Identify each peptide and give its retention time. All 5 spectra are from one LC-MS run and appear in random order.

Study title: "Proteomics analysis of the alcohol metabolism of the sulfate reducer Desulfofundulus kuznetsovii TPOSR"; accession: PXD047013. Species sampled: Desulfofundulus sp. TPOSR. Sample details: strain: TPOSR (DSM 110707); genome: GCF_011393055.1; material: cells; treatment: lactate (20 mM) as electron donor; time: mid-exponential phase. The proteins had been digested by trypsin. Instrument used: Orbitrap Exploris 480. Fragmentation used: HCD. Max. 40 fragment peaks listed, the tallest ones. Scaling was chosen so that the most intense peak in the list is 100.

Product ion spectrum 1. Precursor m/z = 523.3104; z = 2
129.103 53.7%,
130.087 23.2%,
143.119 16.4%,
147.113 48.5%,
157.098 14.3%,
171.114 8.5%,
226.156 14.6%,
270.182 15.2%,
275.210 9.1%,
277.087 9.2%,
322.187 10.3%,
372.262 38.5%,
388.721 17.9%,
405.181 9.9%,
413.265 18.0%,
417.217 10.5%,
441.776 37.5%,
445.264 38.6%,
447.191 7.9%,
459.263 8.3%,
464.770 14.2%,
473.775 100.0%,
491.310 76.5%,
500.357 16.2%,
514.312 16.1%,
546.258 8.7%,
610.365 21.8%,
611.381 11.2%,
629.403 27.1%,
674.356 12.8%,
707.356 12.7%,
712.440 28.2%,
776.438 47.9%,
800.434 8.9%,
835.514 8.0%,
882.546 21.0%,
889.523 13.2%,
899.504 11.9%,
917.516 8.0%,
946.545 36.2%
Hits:
1. VGLM[Oxidation]EKPKK 0.99
Peak labels:
mz,ion
129.103,a(2)
130.087,y(1)-NH3
143.119,GL-CO internal
147.113,y(1)
157.098,b(2)
171.114,GL internal
226.156,KP internal
270.182,b(3)
275.210,y(2)
277.087,M[Oxidation]E internal
372.262,y(3)
388.721,y(6)++
405.181,M[Oxidation]EK internal
413.265,y(7)-CH4SO++
417.217,b(4)
441.776,y(8)-CH4SO++
445.264,y(7)++
447.191,GLM[Oxidation]E internal
464.770,y(8)-H2O++
473.775,y(8)++
491.310,precursor-CH4SO++
500.357,y(4)
546.258,b(5)
629.403,y(5)
674.356,b(6)
712.440,y(6)-CH4SO
776.438,y(6)
882.546,y(8)-CH4SO
889.523,y(7)
899.504,b(8)
946.545,y(8)
Eluted at 19.2 min

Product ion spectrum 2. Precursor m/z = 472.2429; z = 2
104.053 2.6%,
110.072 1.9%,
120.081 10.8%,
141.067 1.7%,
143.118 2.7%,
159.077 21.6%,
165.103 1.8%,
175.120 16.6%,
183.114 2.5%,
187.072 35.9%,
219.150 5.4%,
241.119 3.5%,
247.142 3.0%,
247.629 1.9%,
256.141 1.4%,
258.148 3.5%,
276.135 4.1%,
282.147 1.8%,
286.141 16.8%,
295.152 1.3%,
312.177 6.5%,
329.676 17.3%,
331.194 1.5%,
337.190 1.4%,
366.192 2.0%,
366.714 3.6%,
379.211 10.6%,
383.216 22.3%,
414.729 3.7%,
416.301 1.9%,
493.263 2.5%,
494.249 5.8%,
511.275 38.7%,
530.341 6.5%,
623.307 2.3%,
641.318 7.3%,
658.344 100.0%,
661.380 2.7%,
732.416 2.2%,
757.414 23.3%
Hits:
1. DAVFQAHR 0.99
Peak labels:
mz,ion
110.072,imm(H)
120.081,imm(F)
159.077,a(2)
175.120,y(1)
187.072,b(2)
247.629,y(4)-NH3++
256.141,y(4)++
258.148,a(3)
276.135,FQ internal
286.141,b(3)
295.152,y(2)-NH3
312.177,y(2)
329.676,y(5)++
366.192,y(3)-NH3
379.211,y(6)++
383.216,y(3)
414.729,y(7)++
493.263,y(4)-H2O
494.249,y(4)-NH3
511.275,y(4)
641.318,y(5)-NH3
658.344,y(5)
757.414,y(6)
Eluted at 11.7 min

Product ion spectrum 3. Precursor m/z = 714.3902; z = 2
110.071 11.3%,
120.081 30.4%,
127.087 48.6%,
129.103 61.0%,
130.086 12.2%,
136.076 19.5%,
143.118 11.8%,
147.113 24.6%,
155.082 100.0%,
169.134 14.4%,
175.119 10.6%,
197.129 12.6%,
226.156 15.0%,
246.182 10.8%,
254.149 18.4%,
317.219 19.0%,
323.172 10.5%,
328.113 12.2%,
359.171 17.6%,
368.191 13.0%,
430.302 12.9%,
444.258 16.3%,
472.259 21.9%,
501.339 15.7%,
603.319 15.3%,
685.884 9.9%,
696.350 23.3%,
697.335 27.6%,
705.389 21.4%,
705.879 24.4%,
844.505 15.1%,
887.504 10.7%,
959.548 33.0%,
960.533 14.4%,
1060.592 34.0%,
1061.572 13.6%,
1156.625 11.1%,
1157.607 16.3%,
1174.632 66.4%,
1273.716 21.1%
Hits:
1. GPVNTN[Deamidated]ETIALAVK 0.98
Peak labels:
mz,ion
127.087,a(2)
129.103,y(1)-H2O
130.086,y(1)-NH3
147.113,y(1)
155.082,b(2)
169.134,PV-CO internal
197.129,PV internal
226.156,a(3)
246.182,y(2)
254.149,b(3)
317.219,y(3)
368.191,b(4)
430.302,y(4)
501.339,y(5)
685.884,y(13)++
705.389,precursor-H2O++
705.879,precursor-NH3++
844.505,y(8)
959.548,y(9)
1060.592,y(10)
1156.625,y(11)-H2O
1157.607,y(11)-NH3
1174.632,y(11)
1273.716,y(12)
Eluted at 26.7 min

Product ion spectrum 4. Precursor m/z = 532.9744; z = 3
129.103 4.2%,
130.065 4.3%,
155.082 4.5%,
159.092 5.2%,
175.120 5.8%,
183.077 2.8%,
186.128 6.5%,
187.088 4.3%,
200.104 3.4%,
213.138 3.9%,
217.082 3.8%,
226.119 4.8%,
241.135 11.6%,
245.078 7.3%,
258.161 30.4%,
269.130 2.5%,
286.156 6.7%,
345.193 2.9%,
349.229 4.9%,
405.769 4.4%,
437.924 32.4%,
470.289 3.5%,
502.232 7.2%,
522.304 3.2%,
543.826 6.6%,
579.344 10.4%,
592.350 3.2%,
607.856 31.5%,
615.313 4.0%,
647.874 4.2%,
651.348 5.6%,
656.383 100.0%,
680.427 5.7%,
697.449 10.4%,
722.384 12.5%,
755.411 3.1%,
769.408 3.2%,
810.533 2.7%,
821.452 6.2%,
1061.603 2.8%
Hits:
1. WVPGAFEIPVVARR 0.99
Peak labels:
mz,ion
155.082,PG internal
159.092,imm(W)
175.120,y(1)
226.119,PGA internal
258.161,a(2)
286.156,b(2)
349.229,y(6)++
405.769,y(7)++
437.924,y(12)+++
470.289,y(8)++
502.232,PGAFE internal
543.826,y(9)++
579.344,y(10)++
607.856,y(11)++
615.313,PGAFEI internal
647.874,y(12)-NH3++
656.383,y(12)++
680.427,y(6)-NH3
697.449,y(6)
810.533,y(7)
Eluted at 33.9 min

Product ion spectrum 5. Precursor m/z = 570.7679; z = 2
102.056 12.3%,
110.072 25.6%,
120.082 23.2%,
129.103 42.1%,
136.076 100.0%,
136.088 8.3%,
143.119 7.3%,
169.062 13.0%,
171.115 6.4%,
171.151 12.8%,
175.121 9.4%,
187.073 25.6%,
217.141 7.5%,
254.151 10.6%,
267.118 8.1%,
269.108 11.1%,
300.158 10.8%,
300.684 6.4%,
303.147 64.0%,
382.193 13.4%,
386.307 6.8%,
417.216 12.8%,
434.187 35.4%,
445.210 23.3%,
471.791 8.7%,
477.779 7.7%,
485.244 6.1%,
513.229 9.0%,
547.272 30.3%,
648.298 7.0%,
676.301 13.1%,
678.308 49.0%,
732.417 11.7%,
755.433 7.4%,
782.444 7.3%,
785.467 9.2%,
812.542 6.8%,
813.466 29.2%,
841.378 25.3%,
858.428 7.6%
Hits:
1. EGLYMIMHF 0.99
Peak labels:
mz,ion
102.056,a(1)
110.072,imm(H)
120.082,imm(F)
136.076,imm(Y)
143.119,GL-CO internal
169.062,b(2)-H2O
171.115,GL internal
187.073,b(2)
269.108,MH internal
300.158,b(3)
303.147,y(2)
382.193,IMH internal
434.187,y(3)
445.210,b(4)-H2O
547.272,y(4)
678.308,y(5)
841.378,y(6)
Eluted at 43.8 min